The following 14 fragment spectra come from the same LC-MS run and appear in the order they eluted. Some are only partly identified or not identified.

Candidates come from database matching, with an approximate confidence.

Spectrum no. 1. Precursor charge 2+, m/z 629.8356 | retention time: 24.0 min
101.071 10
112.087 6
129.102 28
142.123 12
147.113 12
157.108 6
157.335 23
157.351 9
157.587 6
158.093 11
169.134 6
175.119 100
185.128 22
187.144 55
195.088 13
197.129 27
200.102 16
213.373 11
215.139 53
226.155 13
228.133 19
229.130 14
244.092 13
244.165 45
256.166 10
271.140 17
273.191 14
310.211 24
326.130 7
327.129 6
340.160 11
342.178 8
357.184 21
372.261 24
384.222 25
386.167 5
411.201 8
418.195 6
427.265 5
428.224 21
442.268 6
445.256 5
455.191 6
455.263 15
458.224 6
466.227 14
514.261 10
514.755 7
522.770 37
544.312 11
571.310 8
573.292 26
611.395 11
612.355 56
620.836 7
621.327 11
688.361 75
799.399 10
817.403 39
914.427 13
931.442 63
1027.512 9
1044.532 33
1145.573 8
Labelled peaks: 147.113 -> y1 +K, 244.165 -> y2 +P, 372.261 -> y3 +K, 544.312 -> y5 +GD, 688.361 -> y7 +GS, 817.403 -> y8 +E, 931.442 -> y9 +N, 466.227 -> y9++, 1044.532 -> y10 +L, 522.770 -> y10++, 1145.573 -> y11 +T, 573.292 -> y11++, 215.139 -> b2 +LT, 442.268 -> b4 +LN, 571.310 -> b5 +E, 129.102 -> y1-H2O, 226.155 -> y2-H2O, 799.399 -> y8-H2O, 914.427 -> y9-NH3, 1027.512 -> y10-NH3, 514.261 -> y10-NH3++, 197.129 -> b2-H2O, 310.211 -> b3-H2O, 187.144 -> a2, 620.836 -> precursor-H2O++, 621.327 -> precursor-NH3++, 228.133 -> internal LN, 244.092 -> internal NE, 458.224 -> internal TLNE
Sequence: LTLNEGSGDKPK (confidence 99%)

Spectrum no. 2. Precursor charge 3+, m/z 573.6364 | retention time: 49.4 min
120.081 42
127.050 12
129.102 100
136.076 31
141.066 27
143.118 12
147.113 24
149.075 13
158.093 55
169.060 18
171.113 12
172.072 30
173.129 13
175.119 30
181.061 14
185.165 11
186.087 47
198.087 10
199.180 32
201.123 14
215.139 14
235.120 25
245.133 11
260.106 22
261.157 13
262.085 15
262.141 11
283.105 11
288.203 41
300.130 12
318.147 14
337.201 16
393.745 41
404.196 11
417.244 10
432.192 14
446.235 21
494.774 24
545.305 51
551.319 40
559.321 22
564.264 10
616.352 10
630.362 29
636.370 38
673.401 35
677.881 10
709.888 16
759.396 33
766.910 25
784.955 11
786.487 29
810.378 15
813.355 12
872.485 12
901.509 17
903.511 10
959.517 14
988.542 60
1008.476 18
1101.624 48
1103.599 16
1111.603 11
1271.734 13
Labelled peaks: 175.119 -> y1 +R, 288.203 -> y2 +L, 417.244 -> y3 +E, 545.305 -> y4 +Q, 673.401 -> y5 +K, 337.201 -> y5++, 786.487 -> y6 +I, 393.745 -> y6++, 901.509 -> y7 +D, 988.542 -> y8 +S, 494.774 -> y8++, 1101.624 -> y9 +I, 551.319 -> y9++, 1271.734 -> y11 +GI, 636.370 -> y11++, 709.888 -> y12++ +M[Oxidation], 766.910 -> y13++ +N, 186.087 -> b2 +NA, 300.130 -> b3 +N, 169.060 -> b2-NH3, 283.105 -> b3-NH3, 158.093 -> a2, 143.118 -> internal GI-CO, 171.113 -> internal GI, 173.129 -> internal IS-CO, 201.123 -> internal IS, 262.085 -> internal NM[Oxidation], 318.147 -> internal M[Oxidation]GI, 432.192 -> internal NM[Oxidation]GI
Sequence: NANM[Oxidation]GIISDIKQELR as its M+1 isotope (confidence 70%); or NANM[Oxidation]GLISDIKQELR as its M+1 isotope (confidence 30%)

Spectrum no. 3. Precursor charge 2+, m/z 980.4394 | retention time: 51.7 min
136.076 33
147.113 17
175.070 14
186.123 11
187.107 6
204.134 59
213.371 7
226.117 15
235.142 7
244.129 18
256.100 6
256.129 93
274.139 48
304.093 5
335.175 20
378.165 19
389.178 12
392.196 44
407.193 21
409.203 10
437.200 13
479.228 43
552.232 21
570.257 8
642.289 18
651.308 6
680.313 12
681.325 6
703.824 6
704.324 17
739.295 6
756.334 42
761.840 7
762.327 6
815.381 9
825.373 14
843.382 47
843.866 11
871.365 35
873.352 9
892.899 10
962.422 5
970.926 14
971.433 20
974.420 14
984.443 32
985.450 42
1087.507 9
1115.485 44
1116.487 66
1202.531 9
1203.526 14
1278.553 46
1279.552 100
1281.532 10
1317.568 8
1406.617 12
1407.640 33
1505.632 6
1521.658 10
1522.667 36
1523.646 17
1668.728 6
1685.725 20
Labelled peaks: 147.113 -> y1 +K, 204.134 -> y2 +G, 335.175 -> y3 +M, 392.196 -> y4 +G, 479.228 -> y5 +S, 642.289 -> y6 +Y, 756.334 -> y7 +N, 871.365 -> y8 +D, 984.443 -> y9 +L, 1115.485 -> y10 +M, 1278.553 -> y11 +Y, 1406.617 -> y12 +K, 703.824 -> y12++, 1521.658 -> y13 +D, 175.070 -> b2 +SS, 274.139 -> b3 +V, 437.200 -> b4 +Y, 552.232 -> b5 +D, 680.313 -> b6 +K, 843.382 -> b7 +Y, 974.420 -> b8 +M, 1087.507 -> b9 +L, 1202.531 -> b10 +D, 186.123 -> y2-H2O, 187.107 -> y2-NH3, 739.295 -> y7-NH3, 256.129 -> b3-H2O, 825.373 -> b7-H2O, 970.926 -> precursor-NH3++, 244.129 -> internal DK, 378.165 -> internal VYD, 407.193 -> internal YDK, 570.257 -> internal YDKY, 136.076 -> Y immonium, 704.324 -> y12++ iso1, 971.433 -> precursor-NH3++ iso1, 985.450 -> y9 iso1, 1116.487 -> y10 iso1, 1203.526 -> b10 iso1, 1279.552 -> y11 iso1, 1522.667 -> y13 iso1
Sequence: SSVYDKYMLDNYSGMGK as its M+2 isotope (confidence 99%)

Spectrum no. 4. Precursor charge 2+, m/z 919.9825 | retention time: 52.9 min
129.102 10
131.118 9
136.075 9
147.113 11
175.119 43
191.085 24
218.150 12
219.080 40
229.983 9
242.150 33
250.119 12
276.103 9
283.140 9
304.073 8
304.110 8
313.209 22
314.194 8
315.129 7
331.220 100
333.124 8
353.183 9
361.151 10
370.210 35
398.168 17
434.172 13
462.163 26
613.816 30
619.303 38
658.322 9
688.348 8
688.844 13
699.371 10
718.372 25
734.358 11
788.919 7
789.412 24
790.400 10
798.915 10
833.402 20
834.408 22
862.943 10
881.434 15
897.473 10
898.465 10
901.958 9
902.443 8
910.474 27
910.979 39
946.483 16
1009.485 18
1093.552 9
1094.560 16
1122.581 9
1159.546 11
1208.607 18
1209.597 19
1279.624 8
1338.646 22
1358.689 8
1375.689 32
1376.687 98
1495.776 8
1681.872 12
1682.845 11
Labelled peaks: 175.119 -> y1 +R, 331.220 -> y2 +R, 898.465 -> y7, 613.816 -> y10++ +SIQ, 798.915 -> y13++ +QIE, 862.943 -> y14++ +Q, 242.150 -> b2 +LQ, 370.210 -> b3 +Q, 699.371 -> b6 +IES, 313.209 -> y2-H2O, 314.194 -> y2-NH3, 734.358 -> y6-NH3, 881.434 -> y7-NH3, 1009.485 -> y8-NH3, 1122.581 -> y9-NH3, 1208.607 -> y10-H2O, 1209.597 -> y10-NH3, 1338.646 -> y11-NH3, 790.400 -> y13-NH3++, 353.183 -> b3-NH3, 1375.689 -> b12-NH3, 910.474 -> precursor-H2O++, 910.979 -> precursor-NH3++, 1376.687 -> b12-NH3 iso1
Sequence: LQQIESIQFGTFDRR as its M+1 isotope (confidence 99%)

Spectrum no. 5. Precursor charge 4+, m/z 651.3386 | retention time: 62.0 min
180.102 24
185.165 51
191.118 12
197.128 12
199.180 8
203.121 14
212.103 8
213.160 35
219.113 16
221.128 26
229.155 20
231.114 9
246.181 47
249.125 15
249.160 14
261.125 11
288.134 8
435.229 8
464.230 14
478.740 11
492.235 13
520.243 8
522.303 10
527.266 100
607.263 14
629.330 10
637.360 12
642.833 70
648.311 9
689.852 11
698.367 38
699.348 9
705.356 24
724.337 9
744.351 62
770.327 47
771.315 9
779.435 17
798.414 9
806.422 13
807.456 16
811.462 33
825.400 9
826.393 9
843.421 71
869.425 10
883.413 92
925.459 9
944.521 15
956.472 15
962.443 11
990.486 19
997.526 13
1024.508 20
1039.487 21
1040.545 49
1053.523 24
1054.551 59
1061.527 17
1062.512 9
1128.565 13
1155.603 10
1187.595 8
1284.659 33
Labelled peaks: 246.181 -> y2 +VK, 637.360 -> y5 +YLD, 807.456 -> y7 +AV, 944.521 -> y8 +H, 1187.595 -> y10 +NE, 1284.659 -> y11 +P, 642.833 -> y11++, 229.155 -> y2-NH3, 1128.565 -> y20-NH3++, 699.348 -> b13-NH3++
Sequence: KAELSDNVFAIEPNEHAVYLDVK as its M+1 isotope (confidence 20%); or KAE[Methyl]LSDTVFGIE[Methyl]PNEHAVYLDVK (confidence 20%); or KAELSD[Methyl]TVFGIE[Methyl]PNEHAVYLDVK (confidence 5%)

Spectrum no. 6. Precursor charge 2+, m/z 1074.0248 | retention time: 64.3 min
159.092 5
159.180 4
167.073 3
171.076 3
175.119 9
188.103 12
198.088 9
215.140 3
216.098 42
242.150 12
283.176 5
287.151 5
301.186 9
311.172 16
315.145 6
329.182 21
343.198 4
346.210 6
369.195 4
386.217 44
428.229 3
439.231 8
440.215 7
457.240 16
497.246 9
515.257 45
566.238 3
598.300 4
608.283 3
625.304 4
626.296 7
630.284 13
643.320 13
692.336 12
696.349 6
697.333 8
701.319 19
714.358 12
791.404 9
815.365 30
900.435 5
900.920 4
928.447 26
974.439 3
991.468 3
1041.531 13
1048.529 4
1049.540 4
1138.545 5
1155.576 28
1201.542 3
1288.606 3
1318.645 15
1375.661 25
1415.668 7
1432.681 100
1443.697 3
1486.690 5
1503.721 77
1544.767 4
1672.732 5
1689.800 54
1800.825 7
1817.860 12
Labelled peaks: 175.119 -> y1 +R, 386.217 -> y3 +PN, 515.257 -> y4 +E, 630.284 -> y5 +D, 701.319 -> y6 +A, 815.365 -> y7 +N, 928.447 -> y8 +L, 1041.531 -> y9 +L, 1155.576 -> y10 +N, 1318.645 -> y11 +Y, 1375.661 -> y12 +G, 1432.681 -> y13 +G, 1503.721 -> y14 +A, 1689.800 -> y15 +W, 1817.860 -> y16 +Q, 216.098 -> b2 +NT, 329.182 -> b3 +L, 457.240 -> b4 +Q, 643.320 -> b5 +W, 714.358 -> b6 +A, 991.468 -> b9 +GGY, 497.246 -> y4-H2O, 1138.545 -> y10-NH3, 1415.668 -> y13-NH3, 1486.690 -> y14-NH3, 1800.825 -> y16-NH3, 900.435 -> y16-H2O++, 900.920 -> y16-NH3++, 198.088 -> b2-H2O, 311.172 -> b3-H2O, 439.231 -> b4-H2O, 440.215 -> b4-NH3, 625.304 -> b5-H2O, 626.296 -> b5-NH3, 696.349 -> b6-H2O, 697.333 -> b6-NH3, 974.439 -> b9-NH3, 188.103 -> a2, 301.186 -> a3, 215.140 -> internal TL, 242.150 -> internal LQ, 287.151 -> internal QW-CO, 315.145 -> internal QW, 343.198 -> internal TLQ, 428.229 -> internal LQW, 159.092 -> W immonium
Sequence: NTLQWAGGYNLLNADEPNR as its M+1 isotope (confidence 99%)

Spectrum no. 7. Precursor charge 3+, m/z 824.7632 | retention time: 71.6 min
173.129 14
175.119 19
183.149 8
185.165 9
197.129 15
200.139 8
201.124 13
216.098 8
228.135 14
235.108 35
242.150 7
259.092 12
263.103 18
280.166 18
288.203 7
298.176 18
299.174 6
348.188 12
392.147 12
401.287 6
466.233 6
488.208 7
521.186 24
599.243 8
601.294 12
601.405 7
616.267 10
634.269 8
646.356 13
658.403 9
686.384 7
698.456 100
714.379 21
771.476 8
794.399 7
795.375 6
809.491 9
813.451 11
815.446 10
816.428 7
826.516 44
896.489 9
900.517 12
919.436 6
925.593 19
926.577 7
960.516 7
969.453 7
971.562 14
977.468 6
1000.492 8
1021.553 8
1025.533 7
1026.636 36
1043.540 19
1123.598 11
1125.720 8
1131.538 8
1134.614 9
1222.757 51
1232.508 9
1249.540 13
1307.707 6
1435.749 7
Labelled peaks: 175.119 -> y1 +R, 288.203 -> y2 +L, 401.287 -> y3 +L, 601.405 -> y5 +SL, 698.456 -> y6 +P, 826.516 -> y7 +Q, 925.593 -> y8 +V, 1026.636 -> y9 +T, 1222.757 -> y11 +PV, 263.103 -> b2 +DF, 392.147 -> b3 +E, 521.186 -> b4 +E, 634.269 -> b5 +I, 1249.540 -> b11, 809.491 -> y7-NH3, 616.267 -> b5-H2O, 1232.508 -> b11-NH3, 235.108 -> a2, 173.129 -> internal VT-CO, 197.129 -> internal PV, 200.139 -> internal IN-CO, 201.124 -> internal VT, 216.098 -> internal NT, 228.135 -> internal IN, 259.092 -> internal EE, 280.166 -> internal PVT-H2O, 298.176 -> internal PVT
Sequence: DFEEINTNTNAPVTVQPSLLLR as its M+1 isotope (confidence 95%)

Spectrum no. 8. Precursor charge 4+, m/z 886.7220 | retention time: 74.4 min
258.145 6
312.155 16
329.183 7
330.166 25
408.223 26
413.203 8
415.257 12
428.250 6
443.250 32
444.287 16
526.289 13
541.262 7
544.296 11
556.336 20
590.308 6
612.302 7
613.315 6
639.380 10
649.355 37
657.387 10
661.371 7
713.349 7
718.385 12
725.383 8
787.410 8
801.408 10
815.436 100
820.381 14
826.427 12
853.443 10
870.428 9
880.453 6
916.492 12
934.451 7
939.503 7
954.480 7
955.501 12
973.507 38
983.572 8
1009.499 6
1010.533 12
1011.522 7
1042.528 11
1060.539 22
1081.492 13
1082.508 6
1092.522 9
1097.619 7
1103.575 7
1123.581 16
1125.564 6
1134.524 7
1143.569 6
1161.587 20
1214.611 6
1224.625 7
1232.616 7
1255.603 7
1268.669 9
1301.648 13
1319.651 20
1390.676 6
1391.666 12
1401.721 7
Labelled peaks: 661.371 -> y6, 718.385 -> y7 +G, 815.436 -> y8 +P, 408.223 -> y8++, 916.492 -> y9 +T, 973.507 -> y10 +G, 1060.539 -> y11 +S, 1161.587 -> y12 +T, 1232.616 -> y13 +A, 1319.651 -> y14 +S, 1301.648 -> y27++, 330.166 -> b3 +LSE, 443.250 -> b4 +I, 556.336 -> b5 +I, 657.387 -> b6 +T, 1268.669 -> b12, 955.501 -> y10-H2O, 1042.528 -> y11-H2O, 1143.569 -> y12-H2O, 1214.611 -> y13-H2O, 801.408 -> y17-NH3++, 312.155 -> b3-H2O, 639.380 -> b6-H2O, 415.257 -> a4, 258.145 -> internal SGL, 413.203 -> internal PSVE, 541.262 -> internal PSVEQ, 612.302 -> internal PSVEQA
Sequence: LSEIITPSVEQALQGNVSGLSVSATSGTPGSTANIR as its M+2 isotope (confidence 80%); or LSEIITPSVEQALQGN[Deamidated]VSGLSVSATSGTPGSTANIR as its M+1 isotope (confidence 5%)

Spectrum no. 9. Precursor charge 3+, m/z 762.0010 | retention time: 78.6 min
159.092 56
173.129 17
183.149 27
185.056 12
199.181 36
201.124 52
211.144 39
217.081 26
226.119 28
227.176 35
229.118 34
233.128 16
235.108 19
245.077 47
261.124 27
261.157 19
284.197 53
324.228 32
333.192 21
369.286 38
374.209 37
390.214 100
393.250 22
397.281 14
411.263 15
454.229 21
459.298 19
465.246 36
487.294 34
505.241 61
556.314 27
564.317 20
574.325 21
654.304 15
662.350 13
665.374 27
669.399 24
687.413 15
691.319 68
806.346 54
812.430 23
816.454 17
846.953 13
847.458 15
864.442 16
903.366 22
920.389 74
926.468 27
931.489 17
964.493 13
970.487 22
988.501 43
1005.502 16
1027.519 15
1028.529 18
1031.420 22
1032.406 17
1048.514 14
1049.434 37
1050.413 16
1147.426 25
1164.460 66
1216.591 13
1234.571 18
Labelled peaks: 333.192 -> y2 +WK, 390.214 -> y3 +G, 505.241 -> y4 +D, 691.319 -> y5 +W, 806.346 -> y6 +D, 920.389 -> y7 +N, 1049.434 -> y8 +E, 1164.460 -> y9 +D, 261.124 -> b2 +YP, 374.209 -> b3 +I, 487.294 -> b4 +I, 574.325 -> b5 +S, 687.413 -> b6 +I, 816.454 -> b7 +E, 931.489 -> b8 +D, 988.501 -> b9 +G, 1234.571 -> b11 +MD, 903.366 -> y7-NH3, 1031.420 -> y8-H2O, 1032.406 -> y8-NH3, 1147.426 -> y9-NH3, 556.314 -> b5-H2O, 669.399 -> b6-H2O, 970.487 -> b9-H2O, 233.128 -> a2, 459.298 -> a4, 173.129 -> internal IS-CO, 183.149 -> internal PI-CO, 199.181 -> internal II-CO, 201.124 -> internal IS, 211.144 -> internal PI, 217.081 -> internal ED-CO, 227.176 -> internal II, 245.077 -> internal ED, 324.228 -> internal PII, 411.263 -> internal PIIS, 159.092 -> W immonium
Sequence: YPIISIEDGMDENDWDGWK as its M+1 isotope (confidence 95%)

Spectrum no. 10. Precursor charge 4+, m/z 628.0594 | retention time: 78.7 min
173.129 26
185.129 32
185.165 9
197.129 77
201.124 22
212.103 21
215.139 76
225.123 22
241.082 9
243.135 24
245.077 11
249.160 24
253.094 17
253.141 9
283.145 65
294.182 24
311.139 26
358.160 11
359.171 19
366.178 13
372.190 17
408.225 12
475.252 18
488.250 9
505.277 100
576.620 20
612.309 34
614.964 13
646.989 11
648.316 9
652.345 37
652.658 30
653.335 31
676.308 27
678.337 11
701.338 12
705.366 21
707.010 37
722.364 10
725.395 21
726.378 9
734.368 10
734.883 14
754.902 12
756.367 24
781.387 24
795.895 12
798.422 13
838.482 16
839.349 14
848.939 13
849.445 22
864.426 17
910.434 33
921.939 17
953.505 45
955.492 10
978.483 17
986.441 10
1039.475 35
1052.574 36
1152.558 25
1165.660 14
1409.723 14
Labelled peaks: 294.182 -> y2 +FK, 408.225 -> y3 +N, 505.277 -> y4 +P, 253.141 -> y4++, 652.345 -> y5 +F, 910.434 -> y7 +EE, 1039.475 -> y8 +E, 1152.558 -> y9 +L, 722.364 -> y11++ +YK, 795.895 -> y12++ +F, 921.939 -> y14++ +DH, 614.964 -> y14+++, 978.483 -> y15++ +L, 652.658 -> y15+++, 707.010 -> y16+++ +Y, 243.135 -> b2 +EL, 864.426 -> b13++, 576.620 -> b13+++, 488.250 -> y4-NH3, 225.123 -> b2-H2O, 372.190 -> b3-H2O, 726.378 -> b11-H2O++, 215.139 -> a2, 212.103 -> internal PN, 253.094 -> internal DH, 283.145 -> internal FY-CO, 311.139 -> internal FY, 359.171 -> internal FPN, 366.178 -> internal LDH
Sequence: ELFYLDHFYKLEEEFPNFK as its M+1 isotope (confidence 99%)

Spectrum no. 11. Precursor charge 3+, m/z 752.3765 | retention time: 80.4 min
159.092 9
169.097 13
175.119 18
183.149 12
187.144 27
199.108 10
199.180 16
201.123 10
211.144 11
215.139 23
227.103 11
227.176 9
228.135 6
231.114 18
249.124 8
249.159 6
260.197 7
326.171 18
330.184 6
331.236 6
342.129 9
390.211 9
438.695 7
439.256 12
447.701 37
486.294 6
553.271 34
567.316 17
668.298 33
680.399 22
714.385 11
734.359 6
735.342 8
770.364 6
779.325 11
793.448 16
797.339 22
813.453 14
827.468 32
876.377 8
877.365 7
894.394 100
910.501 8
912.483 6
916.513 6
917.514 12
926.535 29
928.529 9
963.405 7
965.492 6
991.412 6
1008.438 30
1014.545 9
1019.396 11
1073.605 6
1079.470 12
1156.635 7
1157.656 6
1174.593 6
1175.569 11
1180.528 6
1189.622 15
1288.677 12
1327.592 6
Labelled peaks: 175.119 -> y1 +R, 390.211 -> y3 +TN, 553.271 -> y4 +Y, 668.298 -> y5 +D, 797.339 -> y6 +E, 894.394 -> y7 +P, 447.701 -> y7++, 1008.438 -> y8 +N, 1079.470 -> y9 +A, 1180.528 -> y10 +T, 1327.592 -> y11 +F, 211.144 -> b2 +LP, 439.256 -> b4 +LD, 680.399 -> b6 +LQ, 827.468 -> b7 +F, 926.535 -> b8 +V, 1073.605 -> b9 +F, 779.325 -> y6-H2O, 876.377 -> y7-H2O, 877.365 -> y7-NH3, 438.695 -> y7-H2O++, 991.412 -> y8-NH3, 1156.635 -> b10-H2O, 183.149 -> a2, 199.108 -> internal PE-CO, 227.103 -> internal PE, 231.114 -> internal FT-H2O, 249.124 -> internal FT, 326.171 -> internal PLD, 342.129 -> internal PED, 567.316 -> internal PLDLQ, 714.385 -> internal PLDLQF
Sequence: LPLDLQFVFTANPEDYTNR as its M+2 isotope (confidence 85%); or LPLDIQFVFTANPEDYTNR as its M+2 isotope (confidence 15%)

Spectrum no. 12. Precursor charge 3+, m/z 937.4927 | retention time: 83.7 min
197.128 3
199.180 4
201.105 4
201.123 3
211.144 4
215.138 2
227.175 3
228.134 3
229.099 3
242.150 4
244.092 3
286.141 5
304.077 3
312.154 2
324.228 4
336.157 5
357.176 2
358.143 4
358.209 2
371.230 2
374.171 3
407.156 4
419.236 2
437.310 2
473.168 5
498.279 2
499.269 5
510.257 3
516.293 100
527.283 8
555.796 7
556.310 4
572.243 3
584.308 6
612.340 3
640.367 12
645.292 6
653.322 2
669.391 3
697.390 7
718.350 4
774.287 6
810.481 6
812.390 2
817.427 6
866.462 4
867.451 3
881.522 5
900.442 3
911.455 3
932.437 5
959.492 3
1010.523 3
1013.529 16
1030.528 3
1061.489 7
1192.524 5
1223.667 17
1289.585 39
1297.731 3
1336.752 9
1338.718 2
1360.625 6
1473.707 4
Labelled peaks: 419.236 -> y3 +PFR, 516.293 -> y4 +P, 718.350 -> y6 +SD, 817.427 -> y7 +V, 1061.489 -> y9 +ED, 1192.524 -> y10 +M, 1289.585 -> y11 +P, 645.292 -> y11++, 1360.625 -> y12 +A, 1473.707 -> y13 +L, 286.141 -> b3 +IGD, 527.283 -> b5 +IQ, 640.367 -> b6 +L, 866.462 -> b8 +PE, 1013.529 -> b9 +F, 1223.667 -> b11 +PL, 1336.752 -> b12 +L, 498.279 -> y4-H2O, 499.269 -> y4-NH3, 510.257 -> b5-NH3, 199.180 -> internal LL-CO, 201.105 -> internal PM-CO, 211.144 -> internal LP, 227.175 -> internal LL, 229.099 -> internal PM, 242.150 -> internal IQ, 324.228 -> internal PLL, 357.176 -> internal DIQ, 358.143 -> internal PME, 374.171 -> internal PEF, 437.310 -> internal PLLL, 473.168 -> internal PMED, 584.308 -> internal PEFPL, 697.390 -> internal PEFPLL
Sequence: IGDIQLPEFPLLLAPMEDVSDPPFR as its M+1 isotope (confidence 99%)

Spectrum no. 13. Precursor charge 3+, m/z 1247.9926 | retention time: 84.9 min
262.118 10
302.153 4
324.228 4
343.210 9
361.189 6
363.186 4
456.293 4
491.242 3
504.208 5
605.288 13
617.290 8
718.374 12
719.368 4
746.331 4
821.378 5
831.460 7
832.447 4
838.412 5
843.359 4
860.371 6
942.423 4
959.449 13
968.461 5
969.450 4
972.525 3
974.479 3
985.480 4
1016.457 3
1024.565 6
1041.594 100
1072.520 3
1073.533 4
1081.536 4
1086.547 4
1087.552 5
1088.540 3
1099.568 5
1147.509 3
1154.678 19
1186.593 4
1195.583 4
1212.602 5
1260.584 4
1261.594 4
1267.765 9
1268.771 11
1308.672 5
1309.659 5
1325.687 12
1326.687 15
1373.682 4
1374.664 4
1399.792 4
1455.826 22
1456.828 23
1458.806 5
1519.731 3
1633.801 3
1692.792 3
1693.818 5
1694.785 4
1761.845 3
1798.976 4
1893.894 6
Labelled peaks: 363.186 -> y3 +SEK, 491.242 -> y4 +Q, 605.288 -> y5 +N, 718.374 -> y6 +L, 831.460 -> y7 +L, 1041.594 -> y9 +PL, 1154.678 -> y10 +I, 1267.765 -> y11 +L, 1455.826 -> y13 +GM, 262.118 -> b2 +FN, 361.189 -> b3 +V, 838.412 -> b7, 985.480 -> b8 +F, 1212.602 -> b10 +LN, 1325.687 -> b11 +L, 1024.565 -> y9-NH3, 821.378 -> b7-NH3, 968.461 -> b8-NH3, 1081.536 -> b9-NH3, 1195.583 -> b10-NH3, 1308.672 -> b11-NH3, 302.153 -> internal GML, 324.228 -> internal LIP, 504.208 -> internal PYEN, 617.290 -> internal PYENI, 746.331 -> internal PYENIE, 1268.771 -> y11 iso1, 1326.687 -> b11 iso1, 1456.828 -> y13 iso1
Sequence: FNVYNSLFLNLPYENIENVGMLIPLLLNQSEK as its M+3 isotope (confidence 75%); or FNVYNSLFLNLPYENIEN[Deamidated]VGMLIPLLLNQSEK as its M+2 isotope (confidence 10%)

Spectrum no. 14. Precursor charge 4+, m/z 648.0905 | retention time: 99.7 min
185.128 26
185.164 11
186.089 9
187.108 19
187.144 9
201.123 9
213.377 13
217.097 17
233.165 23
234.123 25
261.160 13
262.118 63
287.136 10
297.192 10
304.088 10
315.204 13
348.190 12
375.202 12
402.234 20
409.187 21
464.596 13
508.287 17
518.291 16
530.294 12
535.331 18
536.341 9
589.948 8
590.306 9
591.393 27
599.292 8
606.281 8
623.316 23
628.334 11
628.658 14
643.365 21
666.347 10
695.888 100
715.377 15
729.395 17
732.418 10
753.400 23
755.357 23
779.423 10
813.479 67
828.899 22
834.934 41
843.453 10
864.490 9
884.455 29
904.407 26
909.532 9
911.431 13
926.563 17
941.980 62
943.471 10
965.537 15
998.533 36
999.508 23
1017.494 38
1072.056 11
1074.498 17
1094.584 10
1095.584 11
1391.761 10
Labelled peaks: 508.287 -> y4, 623.316 -> y5 +D, 864.490 -> y7 +LK, 965.537 -> y8 +T, 1094.584 -> y9 +E, 695.888 -> y12++ +PAK, 753.400 -> y13++ +D, 834.934 -> y14++ +Y, 941.980 -> y16++ +DV, 1072.056 -> y18++ +FL, 185.128 -> b2 +AL, 606.281 -> y5-NH3, 297.192 -> internal PAK, 375.202 -> internal LFN, 409.187 -> internal FNF, 1095.584 -> y9 iso1
Sequence: ALFNFLDVYDPAKETLKDYLGR as its M+1 isotope (confidence 95%)

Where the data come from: The biological source of the sample is Maribacter sp. MAR_2009_72. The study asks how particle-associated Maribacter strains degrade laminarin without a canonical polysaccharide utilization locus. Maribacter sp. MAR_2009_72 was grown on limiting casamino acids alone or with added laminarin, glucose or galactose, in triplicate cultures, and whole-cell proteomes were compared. Recorded for this sample: strain: MAR_2009_72 (DSM 29384); material: cells; medium: HaHa_100V with 0.3 g/L casamino acids; treatment: galactose; dose: 2 g/L; time: harvest at OD600 0.25. Proteins were cut into peptides with trypsin. Peptides were fragmented with HCD and the spectra were recorded on Q Exactive HF.